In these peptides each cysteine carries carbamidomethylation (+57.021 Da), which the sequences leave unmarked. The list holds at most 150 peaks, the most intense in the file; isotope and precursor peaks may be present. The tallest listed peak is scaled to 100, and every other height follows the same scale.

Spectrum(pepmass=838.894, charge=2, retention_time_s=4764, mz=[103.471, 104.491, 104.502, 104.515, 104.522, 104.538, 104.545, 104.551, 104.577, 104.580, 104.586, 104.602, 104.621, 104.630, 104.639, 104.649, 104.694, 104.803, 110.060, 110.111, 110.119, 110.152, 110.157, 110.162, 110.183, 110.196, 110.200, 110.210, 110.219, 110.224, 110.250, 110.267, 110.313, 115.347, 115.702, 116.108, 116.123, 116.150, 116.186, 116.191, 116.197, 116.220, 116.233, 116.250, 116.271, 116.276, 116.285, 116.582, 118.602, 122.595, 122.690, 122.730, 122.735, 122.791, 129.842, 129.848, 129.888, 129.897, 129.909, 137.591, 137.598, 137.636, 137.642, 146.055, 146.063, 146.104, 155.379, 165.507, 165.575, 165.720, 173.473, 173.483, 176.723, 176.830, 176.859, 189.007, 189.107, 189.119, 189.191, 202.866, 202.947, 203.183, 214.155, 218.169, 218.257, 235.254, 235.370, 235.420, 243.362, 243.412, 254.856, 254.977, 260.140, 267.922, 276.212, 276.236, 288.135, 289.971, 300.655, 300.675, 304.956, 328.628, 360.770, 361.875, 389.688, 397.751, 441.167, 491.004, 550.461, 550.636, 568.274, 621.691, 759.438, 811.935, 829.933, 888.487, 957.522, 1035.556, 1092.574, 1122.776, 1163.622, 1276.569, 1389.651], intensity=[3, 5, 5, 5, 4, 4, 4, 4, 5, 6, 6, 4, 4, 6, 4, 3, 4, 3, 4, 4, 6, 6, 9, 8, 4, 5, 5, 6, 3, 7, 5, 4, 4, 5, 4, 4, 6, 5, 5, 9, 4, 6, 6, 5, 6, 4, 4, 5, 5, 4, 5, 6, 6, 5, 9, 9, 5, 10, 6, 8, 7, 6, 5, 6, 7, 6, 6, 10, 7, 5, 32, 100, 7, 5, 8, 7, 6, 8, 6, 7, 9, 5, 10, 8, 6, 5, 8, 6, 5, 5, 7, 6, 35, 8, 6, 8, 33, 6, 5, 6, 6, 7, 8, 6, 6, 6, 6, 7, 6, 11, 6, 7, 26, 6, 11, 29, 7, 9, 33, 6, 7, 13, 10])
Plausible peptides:
#1 TWLSTSDNSDFYIK (confidence 60%)
Measured neutral mass: 1675.773 Da
Fragment assignments:
- 260.14: a2
- 288.14: b2
- 1276.57: y11
- 1389.65: y12

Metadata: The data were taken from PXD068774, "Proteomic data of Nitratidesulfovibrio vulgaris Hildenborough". The sample was sourced from Nitratidesulfovibrio vulgaris str. Hildenborough. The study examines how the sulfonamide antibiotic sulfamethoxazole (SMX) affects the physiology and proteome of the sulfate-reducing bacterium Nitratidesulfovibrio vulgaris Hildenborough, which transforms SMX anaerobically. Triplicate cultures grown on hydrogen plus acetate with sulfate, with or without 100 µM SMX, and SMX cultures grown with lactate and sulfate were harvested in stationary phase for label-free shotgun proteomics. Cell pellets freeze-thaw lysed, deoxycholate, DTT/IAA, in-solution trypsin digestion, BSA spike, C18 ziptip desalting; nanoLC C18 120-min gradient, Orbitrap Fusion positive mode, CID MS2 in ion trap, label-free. The sample: strain: Hildenborough DSM 644; material: whole cell pellet; treatment: no sulfamethoxazole; dose: 0 µM; medium: hydrogen, acetate, sulfate; time: day 31, late stationary phase; extract: tryptic digest of crude extract. The peptides result from digestion with trypsin. Tandem mass spectra were obtained on Orbitrap Fusion by means of HCD fragmentation.